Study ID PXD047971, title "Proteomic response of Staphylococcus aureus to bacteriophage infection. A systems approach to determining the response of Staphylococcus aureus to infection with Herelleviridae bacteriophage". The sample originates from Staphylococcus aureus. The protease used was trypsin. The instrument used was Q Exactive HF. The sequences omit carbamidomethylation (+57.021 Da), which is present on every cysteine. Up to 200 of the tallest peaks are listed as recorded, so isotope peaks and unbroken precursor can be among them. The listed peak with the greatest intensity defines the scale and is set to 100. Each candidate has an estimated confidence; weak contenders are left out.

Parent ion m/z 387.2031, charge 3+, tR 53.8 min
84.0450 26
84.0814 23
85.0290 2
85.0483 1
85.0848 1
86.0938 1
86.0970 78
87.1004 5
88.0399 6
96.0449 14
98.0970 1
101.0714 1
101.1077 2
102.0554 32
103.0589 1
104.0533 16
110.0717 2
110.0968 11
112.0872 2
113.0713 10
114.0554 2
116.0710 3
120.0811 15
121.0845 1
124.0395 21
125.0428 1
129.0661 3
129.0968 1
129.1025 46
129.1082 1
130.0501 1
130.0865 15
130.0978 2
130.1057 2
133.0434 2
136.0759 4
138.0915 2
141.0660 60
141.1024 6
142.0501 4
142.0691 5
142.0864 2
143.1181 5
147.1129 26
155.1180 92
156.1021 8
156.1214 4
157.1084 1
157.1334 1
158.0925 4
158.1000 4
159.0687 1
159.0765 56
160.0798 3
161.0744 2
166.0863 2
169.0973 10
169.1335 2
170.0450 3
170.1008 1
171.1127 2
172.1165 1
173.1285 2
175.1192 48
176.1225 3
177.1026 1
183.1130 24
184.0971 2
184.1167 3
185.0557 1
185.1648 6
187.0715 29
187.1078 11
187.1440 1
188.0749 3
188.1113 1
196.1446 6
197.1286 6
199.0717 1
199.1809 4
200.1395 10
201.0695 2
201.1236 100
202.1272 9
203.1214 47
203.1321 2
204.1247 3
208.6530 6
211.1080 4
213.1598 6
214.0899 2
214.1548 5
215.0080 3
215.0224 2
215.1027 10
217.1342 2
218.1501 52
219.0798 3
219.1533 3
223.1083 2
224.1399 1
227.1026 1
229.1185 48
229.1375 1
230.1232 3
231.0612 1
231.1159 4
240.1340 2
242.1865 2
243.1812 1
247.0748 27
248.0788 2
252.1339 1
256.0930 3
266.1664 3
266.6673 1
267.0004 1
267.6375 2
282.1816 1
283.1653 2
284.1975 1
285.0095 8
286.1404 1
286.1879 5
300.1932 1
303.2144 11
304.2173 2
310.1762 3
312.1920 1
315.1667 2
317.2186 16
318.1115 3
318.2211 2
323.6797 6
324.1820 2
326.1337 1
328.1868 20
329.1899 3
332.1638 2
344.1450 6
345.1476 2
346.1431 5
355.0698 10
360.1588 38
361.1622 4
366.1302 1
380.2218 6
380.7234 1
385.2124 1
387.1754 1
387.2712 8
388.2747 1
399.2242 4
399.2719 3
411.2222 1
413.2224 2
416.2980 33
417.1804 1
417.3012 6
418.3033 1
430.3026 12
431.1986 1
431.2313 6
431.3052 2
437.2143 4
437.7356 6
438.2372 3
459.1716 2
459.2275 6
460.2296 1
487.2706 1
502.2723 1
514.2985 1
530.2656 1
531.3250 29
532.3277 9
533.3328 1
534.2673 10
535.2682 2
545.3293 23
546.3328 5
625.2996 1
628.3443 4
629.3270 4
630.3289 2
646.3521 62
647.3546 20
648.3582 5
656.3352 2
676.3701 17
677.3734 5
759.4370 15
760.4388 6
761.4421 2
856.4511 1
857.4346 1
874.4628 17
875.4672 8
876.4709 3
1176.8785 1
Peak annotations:
175.1192: y1 +R
303.2144: y2 +K
416.2980: y3 +L
208.6530: y3(2+)
531.3250: y4 +D
266.1664: y4(2+)
646.3521: y5 +D
323.6797: y5(2+)
759.4370: y6 +I
380.2218: y6(2+)
874.4628: y7 +D
437.7356: y7(2+)
487.2706: y8(2+) +V
187.0715: b2 +GE
286.1404: b3 +V
157.1084: y1-H2O
158.0925: y1-NH3
286.1879: y2-NH3
399.2719: y3-NH3
200.1395: y3-NH3(2+)
514.2985: y4-NH3
628.3443: y5-H2O
629.3270: y5-NH3
315.1667: y5-NH3(2+)
856.4511: y7-H2O
857.4346: y7-NH3
159.0765: a2
326.1337: int EVD-H2O
328.1868: int VDI
344.1450: int EVD
459.1716: int DIDD
84.0450: immonium E-H2O
84.0814: immonium K-NH3
86.0970: immonium L/I
88.0399: immonium D
101.1077: immonium K
102.0554: immonium E
112.0872: immonium R-NH3
85.0483: immonium E-H2O isotope
85.0848: immonium K-NH3 isotope
87.1004: immonium L/I isotope
103.0589: immonium E isotope
160.0798: a2 isotope
176.1225: y1 isotope
188.0749: b2 isotope
266.6673: y4(2+) isotope
304.2173: y2 isotope
324.1820: y5(2+) isotope
329.1899: int VDI isotope
345.1476: int EVD isotope
380.7234: y6(2+) isotope
417.3012: y3 isotope
418.3033: y3 2nd isotope
438.2372: y7(2+) isotope
532.3277: y4 isotope
533.3328: y4 2nd isotope
630.3289: y5-NH3 isotope
647.3546: y5 isotope
648.3582: y5 2nd isotope
760.4388: y6 isotope
761.4421: y6 2nd isotope
875.4672: y7 isotope
876.4709: y7 2nd isotope
Interpretation: GEVDIDDLKR (confident)
Modifications: none; Molecular formula: C48H82N14O19; Theoretical neutral mass: 1158.5881 Da; Precursor error: -0.5 ppm; Intensity explained: 38%; Source protein: Probable glycine dehydrogenase (decarboxylating) subunit 2 (gcvPB, P64219); Organism: Staphylococcus aureus; Order not fixed by the main ion series: G1-E2